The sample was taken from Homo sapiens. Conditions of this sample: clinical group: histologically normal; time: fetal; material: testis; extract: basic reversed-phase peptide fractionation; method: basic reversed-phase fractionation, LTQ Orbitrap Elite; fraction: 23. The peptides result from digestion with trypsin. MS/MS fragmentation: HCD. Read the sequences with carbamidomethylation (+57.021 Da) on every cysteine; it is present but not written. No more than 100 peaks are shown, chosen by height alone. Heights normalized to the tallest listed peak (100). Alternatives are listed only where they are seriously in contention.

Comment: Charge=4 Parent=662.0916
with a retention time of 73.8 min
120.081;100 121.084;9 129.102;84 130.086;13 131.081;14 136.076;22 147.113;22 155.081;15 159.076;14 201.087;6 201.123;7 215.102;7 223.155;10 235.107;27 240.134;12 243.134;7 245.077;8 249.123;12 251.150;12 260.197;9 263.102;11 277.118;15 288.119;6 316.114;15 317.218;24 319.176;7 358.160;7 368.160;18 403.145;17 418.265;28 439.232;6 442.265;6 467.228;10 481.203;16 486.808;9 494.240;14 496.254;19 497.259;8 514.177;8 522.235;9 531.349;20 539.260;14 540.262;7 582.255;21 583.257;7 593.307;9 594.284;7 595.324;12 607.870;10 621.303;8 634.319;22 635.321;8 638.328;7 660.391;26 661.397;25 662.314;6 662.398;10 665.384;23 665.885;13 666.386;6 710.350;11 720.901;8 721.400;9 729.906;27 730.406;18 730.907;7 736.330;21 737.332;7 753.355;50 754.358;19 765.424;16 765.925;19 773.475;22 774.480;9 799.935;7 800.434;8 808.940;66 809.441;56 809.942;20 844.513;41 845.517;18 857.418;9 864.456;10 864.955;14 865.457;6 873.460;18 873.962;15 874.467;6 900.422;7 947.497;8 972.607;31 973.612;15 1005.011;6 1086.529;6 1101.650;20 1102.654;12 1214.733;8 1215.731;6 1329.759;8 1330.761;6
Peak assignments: Imm-F (120.081), Imm-F 13C (121.084), y1-18 (129.102), y1-17 (130.086), int(SA-28) (131.081), Imm-Y (136.076), y1 (147.113), int(SA) (159.076), int(AE) (201.087), y4-17^2 (201.123), int(VD) (215.102), int(DF-28) (235.107), int(LE) (243.134), int(ED) (245.077), int(FE-28) (249.123), y2 (260.197), int(DF) (263.102), int(FE) (277.118), int(ESA) (288.119), int(AED) (316.114), y3 (317.218), b2 (319.176), int(EDL) (358.160), int(FGY) (368.160), int(SAED) (403.145), y4 (418.265), int(LEKA) (442.265), int(FGYV) (467.228), y9^2 (486.808), b4-17 (522.235), y5 (531.349), b4 (539.260), b4 13C (540.262), y11^2 (607.870), b5-17 (621.303), b5 (638.328), y6 (660.391), y12^2 (665.384), y12^2 13C (665.885), y12^2 13C2 (666.386), y13-18^2 (720.901), y13-18^2 13C (721.400), y13^2 (729.906), y13^2 13C (730.406), y13^2 13C2 (730.907), b6-17 (736.330), b6-17 13C (737.332), b6 (753.355), b6 13C (754.358), y14^2 (765.424), y14^2 13C (765.925), y7 (773.475), y7 13C (774.480), y15-18^2 (799.935), y15-18^2 13C (800.434), y15^2 (808.940), y15^2 13C (809.441), y15^2 13C2 (809.942), y8 (844.513), y8 13C (845.517), y16-18^2 (864.456), y16-17^2 (864.955), y16-17^2 13C (865.457), y16^2 (873.460), y16^2 13C (873.962), y16^2 13C2 (874.467), b7 (900.422), y9 (972.607), y9 13C (973.612), y10 (1101.650), y10 13C (1102.654), y11 (1214.733), y11 13C (1215.731), y12 (1329.759), y12 13C (1330.761)
Candidate peptides:
1. [Carbamyl]-KFGYVDFESAEDLEKALELTGLK (prob. 0.99)
Precursor mass error: +3.8 ppm
Explained intensity: 82%
Protein: Nucleolin (NCL, P19338)
Location: 348-370
Neutral mass: 2644.337 Da
Order not fixed by the main ion series: K1-F2, G3-Y4